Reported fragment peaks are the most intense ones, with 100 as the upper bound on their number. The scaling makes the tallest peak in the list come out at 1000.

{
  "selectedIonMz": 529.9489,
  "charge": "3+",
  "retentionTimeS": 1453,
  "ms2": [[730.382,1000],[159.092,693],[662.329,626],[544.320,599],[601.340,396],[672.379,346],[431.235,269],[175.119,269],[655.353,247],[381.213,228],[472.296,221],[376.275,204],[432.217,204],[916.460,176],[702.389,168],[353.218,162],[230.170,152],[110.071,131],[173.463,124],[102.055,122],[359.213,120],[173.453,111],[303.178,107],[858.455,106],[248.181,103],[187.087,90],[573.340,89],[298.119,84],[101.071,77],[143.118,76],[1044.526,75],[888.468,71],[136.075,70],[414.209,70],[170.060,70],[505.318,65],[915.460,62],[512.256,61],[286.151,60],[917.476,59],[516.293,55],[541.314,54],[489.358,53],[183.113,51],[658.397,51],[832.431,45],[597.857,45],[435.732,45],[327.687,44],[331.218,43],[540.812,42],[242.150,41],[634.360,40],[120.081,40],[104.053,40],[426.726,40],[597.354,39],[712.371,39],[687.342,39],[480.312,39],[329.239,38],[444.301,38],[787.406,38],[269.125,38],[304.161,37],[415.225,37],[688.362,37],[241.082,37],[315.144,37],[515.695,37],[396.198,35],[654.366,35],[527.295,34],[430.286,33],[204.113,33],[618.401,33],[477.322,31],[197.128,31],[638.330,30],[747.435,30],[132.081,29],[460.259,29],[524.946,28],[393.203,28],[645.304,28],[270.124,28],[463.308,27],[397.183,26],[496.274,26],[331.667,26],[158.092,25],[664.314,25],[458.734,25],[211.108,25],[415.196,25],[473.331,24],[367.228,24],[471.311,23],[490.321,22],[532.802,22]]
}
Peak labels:
175.119  y1
303.178  y2
431.235  y3
544.320  y4
672.379  y5
858.455  y6
359.213  b1
472.296  b2
601.340  b3
730.382  b4
916.460  b5
1044.526  b6
158.092  y1-NH3
286.151  y2-NH3
414.209  y3-NH3
527.295  y4-NH3
655.353  y5-NH3
712.371  b4-H2O
331.218  a1
444.301  a2
573.340  a3
702.389  a4
888.468  a5
242.150  int(QL)
315.144  int(WQ)
101.071  Q immonium
102.055  E immonium
159.092  W immonium
230.170  tag ion
Possible peptides:
1. [TMT6plex]-ELEEWQLQQR (prob. 0.99)
Elemental formula: C67[13C]4H111N18[15N]O22
Intensity explained: 57%
Organism: Homo sapiens
Measured neutral mass: 1586.825 Da
Order not shown by the fragments: none

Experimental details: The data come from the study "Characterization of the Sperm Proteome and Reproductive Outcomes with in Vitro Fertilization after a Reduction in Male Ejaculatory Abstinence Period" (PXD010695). Taxon: Homo sapiens. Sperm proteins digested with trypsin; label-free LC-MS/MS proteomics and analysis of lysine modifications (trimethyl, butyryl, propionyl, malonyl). Experimental condition: material: sperm from semen; clinical group: normal. For digestion, trypsin was used. Mass spectrometer Orbitrap Fusion, fragmentation HCD.